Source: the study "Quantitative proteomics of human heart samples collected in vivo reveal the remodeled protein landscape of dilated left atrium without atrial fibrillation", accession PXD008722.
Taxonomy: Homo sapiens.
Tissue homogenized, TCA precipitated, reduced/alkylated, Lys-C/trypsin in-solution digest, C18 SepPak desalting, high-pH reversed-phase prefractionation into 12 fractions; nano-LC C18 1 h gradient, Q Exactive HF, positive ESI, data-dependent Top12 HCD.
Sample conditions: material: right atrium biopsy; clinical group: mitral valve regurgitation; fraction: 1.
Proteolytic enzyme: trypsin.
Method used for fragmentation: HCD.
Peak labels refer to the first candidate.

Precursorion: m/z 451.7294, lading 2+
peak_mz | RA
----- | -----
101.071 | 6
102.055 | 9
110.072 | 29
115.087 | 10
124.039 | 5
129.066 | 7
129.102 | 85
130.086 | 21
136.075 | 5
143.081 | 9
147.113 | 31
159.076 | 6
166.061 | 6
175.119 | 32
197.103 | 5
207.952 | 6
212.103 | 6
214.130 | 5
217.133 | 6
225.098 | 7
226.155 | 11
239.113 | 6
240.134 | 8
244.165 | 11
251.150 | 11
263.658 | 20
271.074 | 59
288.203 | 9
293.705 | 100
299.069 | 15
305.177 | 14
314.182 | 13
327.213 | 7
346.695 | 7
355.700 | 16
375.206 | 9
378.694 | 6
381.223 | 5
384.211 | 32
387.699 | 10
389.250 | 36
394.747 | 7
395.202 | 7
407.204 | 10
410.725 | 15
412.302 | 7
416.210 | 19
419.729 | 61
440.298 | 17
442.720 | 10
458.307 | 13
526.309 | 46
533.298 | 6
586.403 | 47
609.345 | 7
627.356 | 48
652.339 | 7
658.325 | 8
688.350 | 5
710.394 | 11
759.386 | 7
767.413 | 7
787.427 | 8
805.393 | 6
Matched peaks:
m/z 175.119: y1 +R
m/z 288.203: y2 +L
m/z 389.250: y3 +T
m/z 526.309: y4 +H
m/z 263.658: y4 2+
m/z 627.356: y5 +T
m/z 314.182: y5 2+
m/z 387.699: y6 2+ +M(ox)
m/z 416.210: y7 2+ +G
m/z 129.066: b2 +AG
m/z 609.345: y5-H2O
m/z 305.177: y5-H2O 2+
m/z 710.394: y6-CH4SO
m/z 355.700: y6-CH4SO 2+
m/z 378.694: y6-H2O 2+
m/z 767.413: y7-CH4SO
m/z 384.211: y7-CH4SO 2+
m/z 407.204: y7-H2O 2+
m/z 212.103: b3-CH4SO
m/z 101.071: a2
m/z 419.729: prec-CH4SO 2+
m/z 442.720: prec-H2O 2+
m/z 110.072: imm(H)
Possible sequences:
* AGM(ox)THTLR (confidence 0.99)
Monoisotopic mass: 901.4440 Da
Mass error: +0.3 ppm
Explained intensity: 42%
Cleavages seen: 7 of 7
Organism: Homo sapiens